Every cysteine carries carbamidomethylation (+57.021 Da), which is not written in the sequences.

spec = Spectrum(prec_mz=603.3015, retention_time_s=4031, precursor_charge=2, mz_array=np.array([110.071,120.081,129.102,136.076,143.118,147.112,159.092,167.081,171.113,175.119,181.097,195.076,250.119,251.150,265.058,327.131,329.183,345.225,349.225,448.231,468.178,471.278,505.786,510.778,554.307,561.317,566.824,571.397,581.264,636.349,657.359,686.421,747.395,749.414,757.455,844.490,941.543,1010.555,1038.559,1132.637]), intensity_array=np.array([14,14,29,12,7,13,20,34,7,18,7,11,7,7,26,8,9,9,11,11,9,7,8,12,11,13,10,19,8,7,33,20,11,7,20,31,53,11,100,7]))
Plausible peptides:
1) PS(ph)PSADLLGLR [high]
PTMs: phosphorylation on S2; Formula: C49H85N14O19P; Explained intensity: 40%; Cleavages seen: 7 of 10; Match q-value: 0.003; Source protein: AP-2 complex subunit alpha-1 (Ap2a1, P17426); Protein positions: 654-664; Organism: Mus musculus
Fragment matches: [(941.543, "y9"), (167.081, "b2-H3PO4"), (844.490, "y8"), (265.058, "b2"), (686.421, "y6"), (757.455, "y7"), (571.397, "y5"), (175.119, "y1"), (554.307, "p-H3PO4++"), (1010.555, "y10-H3PO4"), (345.225, "y3"), (505.786, "y10-H3PO4++"), (471.278, "y9++")]

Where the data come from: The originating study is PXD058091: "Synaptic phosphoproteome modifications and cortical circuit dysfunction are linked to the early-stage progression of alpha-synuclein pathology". Biological source: Mus musculus. Conditions of this sample: strain: C57; material: sensorimotor cortex homogenate; treatment: monomeric alpha-synuclein (control); time: 3 months post-injection; extract: phosphopeptide enrichment (PolyMAC). The peptides result from digestion with trypsin. Instrument and fragmentation method: Orbitrap Fusion Lumos, HCD.